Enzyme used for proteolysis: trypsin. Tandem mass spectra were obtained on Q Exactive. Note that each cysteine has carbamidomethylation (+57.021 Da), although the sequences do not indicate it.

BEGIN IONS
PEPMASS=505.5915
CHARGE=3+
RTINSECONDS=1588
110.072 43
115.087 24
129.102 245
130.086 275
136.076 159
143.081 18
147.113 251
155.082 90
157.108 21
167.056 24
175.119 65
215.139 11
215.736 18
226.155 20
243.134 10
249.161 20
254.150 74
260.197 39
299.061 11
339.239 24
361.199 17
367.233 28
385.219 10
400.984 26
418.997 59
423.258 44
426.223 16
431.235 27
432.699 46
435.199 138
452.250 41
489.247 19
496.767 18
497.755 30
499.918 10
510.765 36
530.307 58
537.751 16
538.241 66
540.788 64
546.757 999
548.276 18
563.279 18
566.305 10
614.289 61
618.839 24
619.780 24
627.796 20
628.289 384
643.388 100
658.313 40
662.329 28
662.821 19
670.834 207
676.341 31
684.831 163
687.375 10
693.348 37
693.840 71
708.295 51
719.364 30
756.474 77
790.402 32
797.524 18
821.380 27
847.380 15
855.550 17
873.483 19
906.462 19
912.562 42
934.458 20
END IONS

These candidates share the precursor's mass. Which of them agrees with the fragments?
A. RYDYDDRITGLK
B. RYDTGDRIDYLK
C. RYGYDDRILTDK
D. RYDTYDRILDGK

B: RYDTGDRIDYLK.

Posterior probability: 99%
Peak assignments: 129.102 -> y1-H2O+, 130.086 -> y1-NH3+, 136.076 -> imm. Y, 147.113 -> y1+, 260.197 -> y2+, 385.219 -> internal DRI, 423.258 -> y3+, 432.699 -> b7++, 435.199 -> b3+, 489.247 -> b8++, 499.918 -> precursor-NH3+++, 537.751 -> b9-H2O++, 538.241 -> b9-NH3++, 540.788 -> y9++, 546.757 -> b9++, 619.780 -> b10-NH3++, 628.289 -> b10++, 670.834 -> y11-H2O++, 684.831 -> b11++, 708.295 -> b6+